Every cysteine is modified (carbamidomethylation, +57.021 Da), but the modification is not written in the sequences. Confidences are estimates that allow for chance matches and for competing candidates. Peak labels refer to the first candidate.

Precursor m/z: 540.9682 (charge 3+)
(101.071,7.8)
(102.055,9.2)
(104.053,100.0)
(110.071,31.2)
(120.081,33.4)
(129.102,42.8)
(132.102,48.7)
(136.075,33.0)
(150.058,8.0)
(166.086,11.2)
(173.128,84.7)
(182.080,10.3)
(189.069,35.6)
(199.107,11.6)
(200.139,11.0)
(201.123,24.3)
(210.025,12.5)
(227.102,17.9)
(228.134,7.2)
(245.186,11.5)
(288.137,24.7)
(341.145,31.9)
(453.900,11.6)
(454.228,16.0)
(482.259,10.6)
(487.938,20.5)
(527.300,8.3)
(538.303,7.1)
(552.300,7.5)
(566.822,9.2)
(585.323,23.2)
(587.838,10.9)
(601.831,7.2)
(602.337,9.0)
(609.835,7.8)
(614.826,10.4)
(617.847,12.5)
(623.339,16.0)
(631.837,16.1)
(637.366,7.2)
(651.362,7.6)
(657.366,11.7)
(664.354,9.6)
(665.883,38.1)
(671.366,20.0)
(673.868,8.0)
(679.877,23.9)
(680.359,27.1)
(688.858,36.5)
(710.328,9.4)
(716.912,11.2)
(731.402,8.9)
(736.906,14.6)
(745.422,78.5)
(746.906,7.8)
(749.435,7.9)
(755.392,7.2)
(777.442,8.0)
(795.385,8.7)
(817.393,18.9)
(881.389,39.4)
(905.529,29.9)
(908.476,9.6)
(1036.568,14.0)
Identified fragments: 104.053 is Imm-M | 745.422 is y13(2+) | 132.102 is y1 | 688.858 is b12(2+) | 189.069 is b2 | 341.145 is int(PEN) | 110.071 is Imm-H | 680.359 is b6 | 288.137 is b3 | 585.323 is y5 | 631.837 is b11(2+) | 454.228 is int(PENL) | 736.906 is y13-NH3(2+) | 1036.568 is b9 | 617.847 is y10(2+) | 245.186 is y2 | 716.912 is y12(2+) | 908.476 is b8 | 102.055 is Imm-E | 795.385 is b7
Proposed peptide: MGVVHRDLKPENLL (very high, 99%)
Modified residues: none | Precursor mass error: +0.6 ppm | Intensity explained: 44% | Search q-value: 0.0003 | Cleavage: one end was not made by the enzyme | Order taken from the database: H5-R6, P10-E11

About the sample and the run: The specimen is from Homo sapiens. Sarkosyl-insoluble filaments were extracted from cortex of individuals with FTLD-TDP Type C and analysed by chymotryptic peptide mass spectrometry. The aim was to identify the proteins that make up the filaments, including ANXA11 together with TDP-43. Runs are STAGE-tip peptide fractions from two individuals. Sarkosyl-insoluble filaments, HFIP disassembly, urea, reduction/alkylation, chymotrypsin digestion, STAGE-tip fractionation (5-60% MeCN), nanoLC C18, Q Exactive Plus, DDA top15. The sample: material: prefrontal cortex, sarkosyl-insoluble filament extract; clinical group: FTLD-TDP type C; extract: sarkosyl-insoluble, chymotrypsin digest; fraction: 1. Digest: chymotrypsin. The instrument in this experiment was Q Exactive Plus; ions were fragmented by HCD.